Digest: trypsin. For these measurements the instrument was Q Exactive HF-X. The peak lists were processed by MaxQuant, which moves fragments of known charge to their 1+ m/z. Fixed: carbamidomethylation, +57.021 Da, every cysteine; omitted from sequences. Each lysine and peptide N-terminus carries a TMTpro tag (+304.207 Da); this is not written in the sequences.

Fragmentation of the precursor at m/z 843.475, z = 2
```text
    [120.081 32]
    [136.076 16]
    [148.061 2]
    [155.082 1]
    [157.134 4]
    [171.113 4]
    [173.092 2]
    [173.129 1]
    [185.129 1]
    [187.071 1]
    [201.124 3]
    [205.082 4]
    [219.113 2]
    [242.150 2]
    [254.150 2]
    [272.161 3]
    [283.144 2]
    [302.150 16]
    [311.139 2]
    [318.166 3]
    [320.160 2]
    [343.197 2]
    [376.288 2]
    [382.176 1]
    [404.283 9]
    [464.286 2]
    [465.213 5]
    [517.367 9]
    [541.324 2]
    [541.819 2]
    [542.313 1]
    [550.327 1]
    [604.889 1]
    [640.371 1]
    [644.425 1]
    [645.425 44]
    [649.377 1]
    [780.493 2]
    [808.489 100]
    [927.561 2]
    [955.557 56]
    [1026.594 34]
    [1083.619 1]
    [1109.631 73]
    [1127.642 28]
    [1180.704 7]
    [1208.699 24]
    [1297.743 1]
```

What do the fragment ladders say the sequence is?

Given a precursor m/z of 843.475 and a charge of 2+, the neutral mass equals 1684.935 Da.

y series from the C-terminal end, starting value H2O + H+ (19.018):
y1 148.061: +129.043 = E
y2 205.082: +57.021 = G
y3 318.166: +113.084 = L/I
Intact peptide (MH+) less the final y ion: 1367.78 = an open gap

From a start of one proton (1.007), the b ions read from the N-terminal end:
b1 404.283: +403.276 = V with the terminal +304.21
b2 517.367: +113.084 = L/I
b3 645.425: +128.058 = Q
b4 808.489: +163.064 = Y
b5 955.557: +147.068 = F
b6 1026.594: +71.037 = A
b7 1127.642: +101.048 = T
b9 1297.743: +170.101 = possibly A + V, or G + L/I (order not shown)

b 1297.743 plus y 318.166 differs from the neutral mass plus two protons by 71.04 = A

These steps get as far as VLQYFAT<gap 170.101>ALGE, leaving the gaps open. Mass does not tell L from I, so L stands for either.

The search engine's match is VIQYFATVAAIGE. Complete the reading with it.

VA weighs 170.106, for the gap of 170.101.
Calculated mass 1684.936 Da; observed 1684.935 Da.

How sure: confident
Annotated peaks: 120.081 imm F; 136.076 imm Y; 148.061 y(1)+; 155.082 internal AT-H2O; 157.134 internal AI-CO; 171.113 internal VA; 173.092 internal AT; 173.129 internal TV-CO; 185.129 internal AI; 187.071 y(2)-H2O+; 201.124 internal TV; 205.082 y(2)+; 219.113 internal FA; 242.150 internal IQ; 254.150 internal ATV-H2O; 272.161 internal ATV; 283.144 internal YF-CO; 302.150 internal FAT-H2O; 311.139 internal YF; 318.166 y(3)+; 320.160 internal FAT; 343.197 internal ATVA; 376.288 a(1)+; 382.176 internal YFA; 404.283 b(1)+; 517.367 b(2)+; 645.425 b(3)+; 780.493 a(4)+; 808.489 b(4)+; 927.561 a(5)+; 955.557 b(5)+; 1026.594 b(6)+; 1109.631 b(7)-H2O+; 1127.642 b(7)+; 1208.699 b(8)-H2O+; 1297.743 b(9)+